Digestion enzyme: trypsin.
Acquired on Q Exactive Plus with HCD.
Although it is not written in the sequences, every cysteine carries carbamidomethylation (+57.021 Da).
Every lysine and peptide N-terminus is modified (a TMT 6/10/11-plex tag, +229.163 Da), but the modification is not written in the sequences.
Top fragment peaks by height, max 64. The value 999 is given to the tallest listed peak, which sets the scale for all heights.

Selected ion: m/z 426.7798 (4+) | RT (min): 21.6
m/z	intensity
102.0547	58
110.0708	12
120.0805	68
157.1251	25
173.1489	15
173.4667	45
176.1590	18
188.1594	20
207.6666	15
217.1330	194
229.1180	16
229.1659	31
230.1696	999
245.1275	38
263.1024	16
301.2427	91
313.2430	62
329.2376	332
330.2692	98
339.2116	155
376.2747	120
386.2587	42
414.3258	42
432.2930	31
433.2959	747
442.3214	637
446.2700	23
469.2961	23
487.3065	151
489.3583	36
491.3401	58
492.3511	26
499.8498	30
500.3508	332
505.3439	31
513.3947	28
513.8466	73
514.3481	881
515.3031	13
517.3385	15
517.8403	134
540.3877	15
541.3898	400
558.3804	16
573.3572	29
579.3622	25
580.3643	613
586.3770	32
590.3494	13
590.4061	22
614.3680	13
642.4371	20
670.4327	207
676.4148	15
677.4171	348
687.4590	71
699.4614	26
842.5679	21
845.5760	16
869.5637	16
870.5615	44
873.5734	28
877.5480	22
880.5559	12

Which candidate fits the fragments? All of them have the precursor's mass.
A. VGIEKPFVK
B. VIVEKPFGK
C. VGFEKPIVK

Option B. Series b and y, matched ions: 3 for A, 11 for B and 3 for C.

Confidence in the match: 0.99
Ion assignments: imm(E) (102.0547), imm(F) (120.0805), internal PF-28 (217.1330), internal VE (229.1180), cleaved tag (230.1696), internal PF (245.1275), a1 (301.2427), b1 (329.2376), y4^2 (339.2116), y1 (376.2747), a2 (414.3258), y2 (433.2959), b2 (442.3214), internal EK-18 (469.2961), internal EK (487.3065), b5-18^2 (505.3439), a3 (513.3947), b5^2 (514.3481), y5^2 (517.8403), b3 (541.3898), y6-18^2 (573.3572), y3 (580.3643), internal VEK (586.3770), a4 (642.4371), b4 (670.4327), y4 (677.4171), internal IVEK (699.4614)